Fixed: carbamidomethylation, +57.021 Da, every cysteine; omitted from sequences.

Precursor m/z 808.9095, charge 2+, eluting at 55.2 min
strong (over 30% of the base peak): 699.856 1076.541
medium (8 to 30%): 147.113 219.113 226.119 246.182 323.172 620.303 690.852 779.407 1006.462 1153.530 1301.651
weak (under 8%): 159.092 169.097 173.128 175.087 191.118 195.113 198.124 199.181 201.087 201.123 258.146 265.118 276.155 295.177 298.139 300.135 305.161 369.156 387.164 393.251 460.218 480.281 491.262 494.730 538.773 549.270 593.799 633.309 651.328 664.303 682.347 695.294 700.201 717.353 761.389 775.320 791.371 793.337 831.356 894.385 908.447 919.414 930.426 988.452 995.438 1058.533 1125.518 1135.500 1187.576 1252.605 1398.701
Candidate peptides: {"FAPPQPAEPW(+15.99)SFVK": 0.70}
Neutral mass: 1615.804 Da
Interpreted peaks:
* 147.113 = y1 +K
* 246.182 = y2 +V
* 393.251 = y3 +F
* 480.281 = y4 +S
* 779.407 = y6 +PW(+15.99)
* 908.447 = y7 +E
* 1076.541 = y9 +PA
* 538.773 = y9^2+
* 1301.651 = y11 +PQ
* 651.328 = y11^2+
* 1398.701 = y12 +P
* 699.856 = y12^2+
* 219.113 = b2 +FA
* 761.389 = y6-H2O
* 1058.533 = y9-H2O
* 1187.576 = y10-NH3
* 593.799 = y10-H2O^2+
* 690.852 = y12-H2O^2+
* 191.118 = a2
* 169.097 = AP internal
* 195.113 = PP internal
* 198.124 = PQ-CO internal
* 201.087 = AE internal
* 226.119 = PQ internal
* 298.139 = PAE internal
* 300.135 = PW(+15.99) internal
* 323.172 = PPQ internal
* 369.156 = PW(+15.99)S-H2O internal
* 387.164 = PW(+15.99)S internal
* 491.262 = PPQPA internal
* 620.303 = PPQPAE internal
* 159.092 = immonium W

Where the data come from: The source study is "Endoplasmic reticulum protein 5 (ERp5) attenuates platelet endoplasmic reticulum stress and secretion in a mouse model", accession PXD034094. Species of origin: Mus musculus. Washed mouse platelets stimulated with thrombin (0.5 U/ml, 5 min); releasate and pellet lysed in SDC, reduced, alkylated, trypsin-digested, StageTip cleanup; nanoLC C18 50 cm, 70 min gradient, Orbitrap DDA top-20 HCD. Recorded for this sample: genotype: wild type; material: platelet releasate; treatment: thrombin 0.5 U/ml; time: 5 min; sex: male. Enzyme: trypsin. Spectra were acquired by HCD fragmentation; the instrument was Q Exactive HF.